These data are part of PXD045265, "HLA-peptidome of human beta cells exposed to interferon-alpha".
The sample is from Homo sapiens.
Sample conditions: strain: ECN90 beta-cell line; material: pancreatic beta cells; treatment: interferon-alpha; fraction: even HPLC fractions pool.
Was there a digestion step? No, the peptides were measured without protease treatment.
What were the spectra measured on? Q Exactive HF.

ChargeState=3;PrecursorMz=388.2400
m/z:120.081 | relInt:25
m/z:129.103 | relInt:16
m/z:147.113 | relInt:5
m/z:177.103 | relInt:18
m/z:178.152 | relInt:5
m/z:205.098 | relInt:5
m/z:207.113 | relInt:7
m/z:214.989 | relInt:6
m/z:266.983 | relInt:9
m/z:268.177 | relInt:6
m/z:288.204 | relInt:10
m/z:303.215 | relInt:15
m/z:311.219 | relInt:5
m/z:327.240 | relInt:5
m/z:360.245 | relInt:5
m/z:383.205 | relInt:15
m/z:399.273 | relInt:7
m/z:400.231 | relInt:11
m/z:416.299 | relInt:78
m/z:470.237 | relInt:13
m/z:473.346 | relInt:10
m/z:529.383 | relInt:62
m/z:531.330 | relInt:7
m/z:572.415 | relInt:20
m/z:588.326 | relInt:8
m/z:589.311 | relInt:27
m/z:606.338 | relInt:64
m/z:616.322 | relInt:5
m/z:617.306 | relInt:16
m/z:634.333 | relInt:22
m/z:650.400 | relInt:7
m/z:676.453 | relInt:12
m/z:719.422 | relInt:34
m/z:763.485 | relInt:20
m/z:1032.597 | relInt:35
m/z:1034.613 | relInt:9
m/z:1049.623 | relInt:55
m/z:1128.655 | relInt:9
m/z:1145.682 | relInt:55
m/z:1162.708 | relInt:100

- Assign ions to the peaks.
  y2 = 288.204 | y3 = 416.299 | y4 = 529.383 | y5 = 676.453 | y6 = 763.485 | y8 = 1034.613 | b3 = 400.231 | b5 = 634.333 | y3-NH3 = 399.273 | b2-NH3 = 268.177 | b3-NH3 = 383.205 | b4-NH3 = 470.237 | b5-H2O = 616.322 | b5-NH3 = 617.306 | a5 = 606.338 | precursor = 1162.708 | immonium F = 120.081

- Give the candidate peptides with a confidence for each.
  KRDSFLKRL (firm)

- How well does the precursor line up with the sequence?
  Error 0.0 ppm vs. calculated m/z 388.2400.

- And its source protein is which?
  Alpha-1,3/1,6-mannosyltransferase ALG2 (ALG2, Q9H553), residues 146 to 154.